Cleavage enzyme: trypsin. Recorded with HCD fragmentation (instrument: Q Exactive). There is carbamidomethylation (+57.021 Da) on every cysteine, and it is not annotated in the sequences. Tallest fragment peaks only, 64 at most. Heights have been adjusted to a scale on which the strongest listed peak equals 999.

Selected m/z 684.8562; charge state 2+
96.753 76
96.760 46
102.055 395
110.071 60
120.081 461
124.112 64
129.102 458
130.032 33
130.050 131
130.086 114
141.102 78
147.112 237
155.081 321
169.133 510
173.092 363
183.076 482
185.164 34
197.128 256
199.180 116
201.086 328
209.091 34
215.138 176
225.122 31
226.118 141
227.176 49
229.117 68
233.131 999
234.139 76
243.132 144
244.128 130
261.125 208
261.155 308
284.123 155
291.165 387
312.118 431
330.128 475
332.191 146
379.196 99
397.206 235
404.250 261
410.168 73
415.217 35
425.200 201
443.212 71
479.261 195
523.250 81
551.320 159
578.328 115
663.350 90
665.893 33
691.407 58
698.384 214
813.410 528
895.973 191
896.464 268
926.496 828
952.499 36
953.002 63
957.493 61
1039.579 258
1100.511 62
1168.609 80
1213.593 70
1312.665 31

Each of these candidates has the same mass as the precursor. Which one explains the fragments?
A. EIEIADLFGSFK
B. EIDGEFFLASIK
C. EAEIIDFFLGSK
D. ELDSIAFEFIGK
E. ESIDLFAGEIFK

C. Matched b and y ions: 4 for A, 2 for B, 11 for C, 2 for D and 1 for E.

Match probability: 0.99
Peak labels:
- y8, 926.496
- y7, 813.410
- b2-H2O, 183.076
- b3, 330.128
- imm F, 120.081
- y1-H2O, 129.102
- b3-H2O, 312.118
- a1, 102.055
- y3, 291.165
- a2, 173.092
- b2, 201.086
- y4, 404.250
- y9, 1039.579
- y1, 147.112
- y6, 698.384
- b4-H2O, 425.200
- EI-CO internal, 215.138
- y5, 551.320
- EI internal, 243.132
- II-CO internal, 199.180
- y1-NH3, 130.086
- IDFF internal, 523.250
- DFF internal, 410.168
- b4, 443.212
- ID internal, 229.117
- II internal, 227.176
- a4, 415.217
- EI-H2O internal, 225.122
Likely also present: M[Oxidation]LSEDELRDAALLVFANK, 3+, precursor 684.35. Ions: b2 261.125, y2 261.155, y3 332.191, y4 479.261, y5 578.328, y6 691.407